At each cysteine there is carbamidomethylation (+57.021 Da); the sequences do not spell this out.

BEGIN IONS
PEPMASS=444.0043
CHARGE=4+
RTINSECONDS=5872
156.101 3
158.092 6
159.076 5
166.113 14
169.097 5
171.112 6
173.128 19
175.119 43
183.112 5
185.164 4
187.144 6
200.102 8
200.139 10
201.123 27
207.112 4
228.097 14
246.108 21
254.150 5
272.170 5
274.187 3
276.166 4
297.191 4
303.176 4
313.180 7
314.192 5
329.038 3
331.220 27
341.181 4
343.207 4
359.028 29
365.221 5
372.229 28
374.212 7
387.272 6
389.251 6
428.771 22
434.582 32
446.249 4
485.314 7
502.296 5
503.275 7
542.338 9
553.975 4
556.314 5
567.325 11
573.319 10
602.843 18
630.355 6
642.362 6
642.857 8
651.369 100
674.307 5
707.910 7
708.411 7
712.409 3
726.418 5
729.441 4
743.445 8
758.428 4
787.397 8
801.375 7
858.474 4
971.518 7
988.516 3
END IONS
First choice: LSGTLPAKFEGLLDRR 99%
Mods: none
Calculated mass: 1771.9945 Da
Matched intensity: 65%
Source protein: Uncharacterized protein (SPO1221, Q5LU37)
Residues: 19-34
Measured neutral mass: 1771.988 Da
Order taken from the database: G11-L13
Annotated peaks: 651.369 -> y11^2+, 175.119 -> y1, 434.582 -> y11^3+, 331.220 -> y2, 201.123 -> b2, 246.108 -> int(SGT), 173.128 -> a2, 602.843 -> y10^2+, 228.097 -> int(SGT-18), 166.113 -> y2^2+, 567.325 -> y9^2+, 200.139 -> int(AK), 642.857 -> y11-17^2+, 503.275 -> y8^2+, 708.411 -> y12^2+ isotope, 707.910 -> y12^2+, 158.092 -> y1-17, 642.362 -> y11-18^2+, 171.112 -> int(GL), 169.097 -> int(PA), 183.112 -> b2-18, 159.076 -> int(GT), 314.192 -> y2-17, 365.221 -> y6^2+, 758.428 -> y13^2+, 297.191 -> int(PAK), 553.975 -> y15^3+, 341.181 -> b4-18, 858.474 -> y7, 446.249 -> y3, 729.441 -> y6, 712.409 -> y6-17, 988.516 -> y8-17

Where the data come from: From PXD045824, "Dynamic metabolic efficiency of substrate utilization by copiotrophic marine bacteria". Organisms in this study: Alteromonas macleodii and Ruegeria pomeroyi DSS-3. Recorded for this sample: strain: DSS-3; material: cells; medium: acetate. Proteolytic enzyme: trypsin. Instrument of acquisition: Orbitrap Fusion.